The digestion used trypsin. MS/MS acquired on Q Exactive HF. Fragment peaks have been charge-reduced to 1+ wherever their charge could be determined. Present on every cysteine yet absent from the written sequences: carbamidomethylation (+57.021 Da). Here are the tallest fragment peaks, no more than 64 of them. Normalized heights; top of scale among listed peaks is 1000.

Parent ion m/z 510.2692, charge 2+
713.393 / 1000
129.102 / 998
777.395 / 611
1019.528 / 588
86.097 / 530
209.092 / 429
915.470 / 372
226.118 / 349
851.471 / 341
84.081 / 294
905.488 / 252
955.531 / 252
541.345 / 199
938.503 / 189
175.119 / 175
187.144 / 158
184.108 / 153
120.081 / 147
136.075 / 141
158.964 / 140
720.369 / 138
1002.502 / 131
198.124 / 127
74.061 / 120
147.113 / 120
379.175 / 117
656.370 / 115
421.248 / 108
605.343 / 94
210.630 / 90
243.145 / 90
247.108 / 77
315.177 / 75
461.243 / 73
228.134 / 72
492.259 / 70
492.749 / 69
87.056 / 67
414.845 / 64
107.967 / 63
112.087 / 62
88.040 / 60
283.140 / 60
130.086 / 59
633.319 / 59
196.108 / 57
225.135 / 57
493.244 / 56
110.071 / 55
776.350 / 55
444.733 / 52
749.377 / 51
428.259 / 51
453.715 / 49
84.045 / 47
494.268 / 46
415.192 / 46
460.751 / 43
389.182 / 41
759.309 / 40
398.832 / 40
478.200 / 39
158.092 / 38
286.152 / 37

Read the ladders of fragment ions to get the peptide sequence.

A precursor at m/z 510.2692 with charge 2+ means a neutral mass of 1018.524 Da.

For the y series, read from the C-terminus and start from water plus a proton (19.018):
y1 175.119: +156.101 = R
y3 379.175: +204.056 = a gap that fits G + M(+15.99) (order open)
y4 492.259: +113.084 = L/I
y5 605.343: +113.084 = L/I
y6 720.369: +115.026 = D
y7 777.395: +57.026 = G
y8 905.488: +128.093 = K
Whole peptide (MH+) minus the last y ion: 114.04 = N

b fragments, read from the N-terminus, starting with one proton (1.007):
b2 243.145: +242.138 = a gap that fits E + L/I, or K + N (order open)
b4 415.192: +172.047 = a gap that fits D + G (order open)

Result: NKGDLL(204.056 Da)R, incomplete where a mass is shown. I and L are not distinguished.

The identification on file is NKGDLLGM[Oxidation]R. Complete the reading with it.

204.056 Da is GM[Oxidation], whose residues add up to 204.057.
Whole peptide: calculated 1018.523 Da, measured 1018.524.

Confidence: 99%
Marked peaks: immonium K-NH3 (84.081), immonium L/I (86.097), a1 (87.056), immonium D (88.040), immonium R-NH3 (112.087), y1-NH3 (158.092), y1 (175.119), b2-H2O (225.135), b2-NH3 (226.118), b2 (243.145), b3-NH3 (283.140), y3-CH4SO (315.177), y3 (379.175), b4 (415.192), y4-CH4SO (428.259), y8-NH3++ (444.733), y4 (492.259), y5-CH4SO (541.345), y5 (605.343), y6-CH4SO (656.370), y7-CH4SO (713.393), y6 (720.369), y7 (777.395), y8 (905.488), parent (1019.528)